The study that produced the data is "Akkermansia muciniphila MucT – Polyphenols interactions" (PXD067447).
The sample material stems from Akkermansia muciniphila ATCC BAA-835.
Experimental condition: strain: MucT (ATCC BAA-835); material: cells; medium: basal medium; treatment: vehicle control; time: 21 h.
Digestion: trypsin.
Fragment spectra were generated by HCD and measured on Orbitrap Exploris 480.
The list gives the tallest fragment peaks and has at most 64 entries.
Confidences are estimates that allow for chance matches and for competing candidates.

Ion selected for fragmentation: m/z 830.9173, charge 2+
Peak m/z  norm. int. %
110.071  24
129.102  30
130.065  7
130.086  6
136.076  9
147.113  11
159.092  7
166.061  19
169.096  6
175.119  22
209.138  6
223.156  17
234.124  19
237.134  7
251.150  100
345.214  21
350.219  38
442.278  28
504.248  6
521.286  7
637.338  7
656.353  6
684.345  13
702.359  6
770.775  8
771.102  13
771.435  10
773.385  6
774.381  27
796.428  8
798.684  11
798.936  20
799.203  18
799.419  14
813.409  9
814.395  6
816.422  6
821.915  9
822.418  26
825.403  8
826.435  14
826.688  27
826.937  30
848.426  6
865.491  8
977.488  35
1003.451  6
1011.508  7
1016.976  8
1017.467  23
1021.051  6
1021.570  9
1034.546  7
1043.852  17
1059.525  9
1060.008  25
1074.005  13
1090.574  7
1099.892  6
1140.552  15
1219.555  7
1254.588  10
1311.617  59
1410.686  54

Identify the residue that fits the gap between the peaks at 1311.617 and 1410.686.
The separation is 99.069, consistent with valine (V) at residue mass 99.068.

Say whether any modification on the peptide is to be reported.
None.

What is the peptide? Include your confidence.
LHVGNYFGAMEPAVR, high, 99%

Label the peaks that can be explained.
251.150 is b2+; 1311.617 is y12+; 1410.686 is y13+; 350.219 is b3+; 977.488 is y9+; 442.278 is y4+; 774.381 is y14++; 110.071 is imm. H; 175.119 is y1+; 223.156 is a2+; 1140.552 is y10+; 684.345 is b6+; 1254.588 is y11+; 821.915 is prec-H2O++; 813.409 is b7-H2O+; 136.076 is imm. Y; 1219.555 is b11+; 521.286 is b5+; 237.134 is int HV; 702.359 is y6+; 656.353 is a6+; 169.096 is int PA; 209.138 is int HV-CO; 814.395 is b7-NH3+

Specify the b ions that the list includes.
b2, b3, b5, b6 and b11.

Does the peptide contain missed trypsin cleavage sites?
None present.

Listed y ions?
y1, y4, y6, y9, y10, y11, y12, y13 and y14.